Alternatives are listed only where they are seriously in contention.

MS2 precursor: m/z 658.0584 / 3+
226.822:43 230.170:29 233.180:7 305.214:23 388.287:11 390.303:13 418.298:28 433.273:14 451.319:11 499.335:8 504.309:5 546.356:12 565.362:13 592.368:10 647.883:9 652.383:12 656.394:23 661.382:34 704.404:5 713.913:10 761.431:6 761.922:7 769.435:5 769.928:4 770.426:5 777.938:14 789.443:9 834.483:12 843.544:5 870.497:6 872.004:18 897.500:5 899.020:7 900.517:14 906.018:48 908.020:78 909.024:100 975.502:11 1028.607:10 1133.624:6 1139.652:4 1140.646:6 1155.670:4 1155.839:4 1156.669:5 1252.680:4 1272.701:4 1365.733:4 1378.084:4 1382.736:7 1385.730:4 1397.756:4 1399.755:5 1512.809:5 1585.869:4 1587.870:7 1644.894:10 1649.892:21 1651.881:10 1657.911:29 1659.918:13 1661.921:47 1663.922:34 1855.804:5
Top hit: [TMTpro]-IQDQGEK[TMTpro]NK[TMTpro] (99%)
Calculated monoisotopic mass: 1971.1571 Da; Intensity explained: 27%; Bonds covered: 7 of 8; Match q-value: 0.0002; Protein's organism: Bdellovibrio bacteriovorus; Measured neutral mass: 1971.153 Da; Order not fixed by the main ion series: G5-E6
Assigned peaks: {"451.319": "y1", "565.362": "y2", "499.335": "y3²⁺", "592.368": "y5²⁺", "656.394": "y6²⁺", "713.913": "y7²⁺", "777.938": "y8²⁺", "418.298": "b1", "546.356": "b2", "661.382": "b3", "789.443": "b4", "975.502": "b6", "704.404": "b7²⁺", "761.431": "b8²⁺", "647.883": "y6-NH3²⁺", "390.303": "a1", "652.383": "precursor-NH3³⁺", "305.214": "cleaved tag"}

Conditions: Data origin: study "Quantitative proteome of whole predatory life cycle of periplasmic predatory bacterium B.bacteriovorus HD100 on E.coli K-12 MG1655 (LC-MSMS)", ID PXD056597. The sample under study is from Bdellovibrio bacteriovorus HD100. Experimental condition: strain: HD100 and K-12 MG1655; material: cell pellet; genotype: wild type; medium: Ca/HEPES buffer. The protein sample was treated with trypsin for digestion. MS/MS acquired on Orbitrap Fusion Lumos.